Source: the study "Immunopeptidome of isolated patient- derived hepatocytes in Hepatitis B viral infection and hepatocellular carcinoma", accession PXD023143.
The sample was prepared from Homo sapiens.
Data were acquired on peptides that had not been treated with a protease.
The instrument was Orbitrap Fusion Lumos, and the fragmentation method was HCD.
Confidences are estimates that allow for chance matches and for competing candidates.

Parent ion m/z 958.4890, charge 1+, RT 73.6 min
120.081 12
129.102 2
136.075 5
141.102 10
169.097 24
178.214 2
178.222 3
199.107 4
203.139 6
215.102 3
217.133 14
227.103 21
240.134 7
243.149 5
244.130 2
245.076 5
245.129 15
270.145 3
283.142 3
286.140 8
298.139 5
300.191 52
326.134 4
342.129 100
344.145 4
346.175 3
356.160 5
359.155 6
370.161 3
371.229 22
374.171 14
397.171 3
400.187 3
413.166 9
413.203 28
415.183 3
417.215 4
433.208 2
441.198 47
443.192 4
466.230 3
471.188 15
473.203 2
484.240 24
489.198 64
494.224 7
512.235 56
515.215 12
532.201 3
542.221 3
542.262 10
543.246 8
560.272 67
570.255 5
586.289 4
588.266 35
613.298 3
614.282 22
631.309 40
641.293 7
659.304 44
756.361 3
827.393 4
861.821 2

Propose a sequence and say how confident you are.
FPEDVAPAL
Confidence: almost certain

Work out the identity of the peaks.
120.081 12 imm. F
129.102 2 unknown
136.075 5 unknown
141.102 10 unknown
169.097 24 unknown
178.214 2 unknown
178.222 3 unknown
199.107 4 unknown
203.139 6 y2
215.102 3 unknown
217.133 14 a2
227.103 21 unknown
240.134 7 internal APA
243.149 5 unknown
244.130 2 unknown
245.076 5 unknown
245.129 15 b2
270.145 3 unknown
283.142 3 unknown
286.140 8 internal DVA
298.139 5 unknown
300.191 52 y3
326.134 4 internal EDV-H2O
342.129 100 internal PED
344.145 4 internal EDV
346.175 3 a3
356.160 5 unknown
359.155 6 unknown
370.161 3 unknown
371.229 22 y4
374.171 14 b3
397.171 3 unknown
400.187 3 unknown
413.166 9 unknown
413.203 28 unknown
415.183 3 internal EDVA
417.215 4 unknown
433.208 2 unknown
441.198 47 internal PEDV
443.192 4 unknown
466.230 3 unknown
471.188 15 b4-H2O
473.203 2 unknown
484.240 24 unknown
489.198 64 b4
494.224 7 unknown
512.235 56 internal PEDVA
515.215 12 unknown
532.201 3 unknown
542.221 3 unknown
542.262 10 unknown
543.246 8 unknown
560.272 67 a5
570.255 5 b5-H2O
586.289 4 unknown
588.266 35 b5
613.298 3 unknown
614.282 22 unknown
631.309 40 a6
641.293 7 b6-H2O
659.304 44 b6
756.361 3 b7
827.393 4 b8
861.821 2 unknown